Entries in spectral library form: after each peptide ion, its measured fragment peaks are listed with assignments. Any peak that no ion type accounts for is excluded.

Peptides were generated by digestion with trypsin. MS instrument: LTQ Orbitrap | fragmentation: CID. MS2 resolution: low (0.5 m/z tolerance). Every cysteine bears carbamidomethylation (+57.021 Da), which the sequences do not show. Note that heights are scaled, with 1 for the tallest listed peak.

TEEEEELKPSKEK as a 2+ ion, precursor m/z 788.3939
276.46  0.19 = y2
471.11  0.17 = b4-H2O or y8-H2O++
570.32  0.27 = y5-H2O
588.45  1.00 = y5
589.64  0.12 = y5 isotope
600.21  0.27 = b5-H2O or y10-H2O++
618.32  0.10 = b5
673.67  0.46 = y11++
715.39  0.55 = b12++
829.62  0.41 = y7
860.31  0.34 = b7
958.66  0.28 = y8
1070.66  0.10 = y9-NH3
1087.64  0.22 = y9
1300.95  0.46 = b11
Reliability: 0.99

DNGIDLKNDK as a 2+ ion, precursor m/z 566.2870
212.10  0.03 = b2-H2O
230.01  0.06 = b2
262.23  0.02 = y2
269.12  0.03 = b3-H2O
287.11  0.07 = b3
372.22  0.04 = a4
376.19  0.08 = y3
382.27  0.02 = b4-H2O
452.09  0.19 = y8++
497.25  0.04 = b5-H2O
504.35  0.07 = y4
509.01  0.90 = y9++
515.13  0.06 = b5
557.63  1.00 = prec-H2O++
599.34  0.05 = y5-H2O
617.39  0.20 = y5
618.53  0.06 = y5 isotope
714.39  0.05 = y6-H2O
732.46  0.35 = y6
733.41  0.10 = y6 isotope
845.62  0.07 = y7
870.47  0.04 = b8
902.50  0.08 = y8
903.66  0.04 = y8 isotope
968.58  0.03 = b9-NH3
985.57  0.07 = b9
986.57  0.05 = b9 isotope
Reliability: 0.99

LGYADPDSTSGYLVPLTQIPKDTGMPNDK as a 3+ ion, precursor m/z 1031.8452
473.44  0.02 = y4
520.27  0.09 = b5
521.42  0.03 = b5 isotope
762.50  0.05 = y7
828.06  0.20 = y15++
859.39  0.11 = y8-H2O
877.72  0.08 = y16++
920.47  0.05 = b9
934.30  0.07 = y17++
975.45  0.10 = y27+++
1102.70  0.06 = y10
1138.34  0.05 = y21++
1181.96  0.16 = y22++
1239.41  0.05 = y23++
1287.98  1.00 = y24++
1345.55  0.18 = y25++
1380.90  0.07 = y26++
1439.64  0.04 = b14
Reliability: 0.99

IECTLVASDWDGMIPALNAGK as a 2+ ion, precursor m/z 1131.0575
389.43  0.03 = y4
617.52  0.02 = b5
652.52  0.03 = y7-H2O
670.46  1.00 = y7
671.51  0.15 = y7 isotope
783.52  0.21 = y8
787.50  0.04 = b7
856.54  0.03 = b8-H2O
874.46  0.04 = b8
914.62  0.03 = y9
971.59  0.22 = y10
972.69  0.02 = y10 isotope
1086.56  0.10 = y11
1087.62  0.04 = y11 isotope
1157.43  0.03 = b10-H2O
1175.60  0.02 = b10
1272.66  0.10 = y12
1273.51  0.02 = y12 isotope
1290.43  0.08 = b11
1387.57  0.07 = y13
1460.44  0.08 = b13-H2O
1461.42  0.02 = b13-H2O isotope
1474.90  0.15 = y14
1475.73  0.05 = y14 isotope
1478.60  0.19 = b13
1479.77  0.03 = b13 isotope
1545.67  0.19 = y15
1546.76  0.07 = y15 isotope
1573.55  0.26 = b14-H2O
1574.55  0.09 = b14-H2O isotope
1591.52  0.75 = b14
1592.66  0.26 = b14 isotope
1644.74  0.06 = y16
1645.89  0.02 = y16 isotope
Reliability: 0.99

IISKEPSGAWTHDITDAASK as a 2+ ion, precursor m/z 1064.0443
376.27  0.21 = y4
424.36  0.05 = b4-H2O
553.48  0.19 = b5-H2O
554.57  0.06 = b5-H2O isotope
571.44  0.31 = b5
572.56  0.07 = b5 isotope
592.19  0.13 = y6
593.37  0.06 = y6 isotope
705.41  0.18 = y7
706.60  0.07 = y7 isotope
820.38  0.14 = y8
907.70  0.14 = y17++
947.76  0.25 = b18++
951.01  0.21 = y18++
957.53  0.13 = y9
991.08  0.14 = b19++
1244.56  0.18 = y11
1245.65  0.14 = y11 isotope
1307.65  0.07 = b12
1315.68  0.09 = y12
1372.70  0.09 = y13
1422.75  0.19 = b13
1423.74  0.14 = b13 isotope
1535.73  0.10 = b14
1536.74  0.08 = b14 isotope
1538.67  0.19 = y15-H2O
1556.70  1.00 = y15
1557.67  0.65 = y15 isotope
1667.86  0.10 = y16-H2O
1685.69  0.07 = y16
1686.63  0.06 = y16 isotope
1751.73  0.25 = b16
1752.74  0.19 = b16 isotope
Reliability: 0.99